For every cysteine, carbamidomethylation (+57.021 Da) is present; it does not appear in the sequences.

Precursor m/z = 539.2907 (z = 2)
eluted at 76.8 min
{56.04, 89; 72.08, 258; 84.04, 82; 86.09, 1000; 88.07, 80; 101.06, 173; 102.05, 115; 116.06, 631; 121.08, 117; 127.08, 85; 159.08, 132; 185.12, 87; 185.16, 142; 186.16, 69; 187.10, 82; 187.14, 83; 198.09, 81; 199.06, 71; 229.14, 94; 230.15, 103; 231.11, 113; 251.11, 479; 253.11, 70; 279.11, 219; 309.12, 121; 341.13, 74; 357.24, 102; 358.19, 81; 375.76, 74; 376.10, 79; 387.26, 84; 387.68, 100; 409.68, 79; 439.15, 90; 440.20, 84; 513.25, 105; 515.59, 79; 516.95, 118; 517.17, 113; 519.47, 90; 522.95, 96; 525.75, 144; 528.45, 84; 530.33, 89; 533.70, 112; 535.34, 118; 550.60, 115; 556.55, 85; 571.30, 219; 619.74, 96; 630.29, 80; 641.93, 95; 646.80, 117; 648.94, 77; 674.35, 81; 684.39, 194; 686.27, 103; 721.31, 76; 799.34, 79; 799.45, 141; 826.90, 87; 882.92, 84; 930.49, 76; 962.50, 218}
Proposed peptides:
  FMLVDDKLP: 60%
  something unlisted: 40%
Peak assignments: {"b6": 721.31, "y7": 799.45, "y8": 930.49, "b8": 962.50}

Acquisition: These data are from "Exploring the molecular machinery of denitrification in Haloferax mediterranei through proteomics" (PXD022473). The specimen is from Haloferax mediterranei ATCC 33500. Sample conditions: strain: R-4 (ATCC 33500); material: membrane fraction (detergent micelles); genotype: wild type; treatment: anaerobic with 50 mM nitrate (denitrifying); time: 6 days anaerobic incubation; medium: 20% salt water with 0.5% yeast extract; extract: Triton X-100 solubilised membrane proteins; method: reversed-phase peptide LC, positive ESI QTOF, Auto MS/MS. Proteolysis: trypsin. Fragment ions were generated by CID.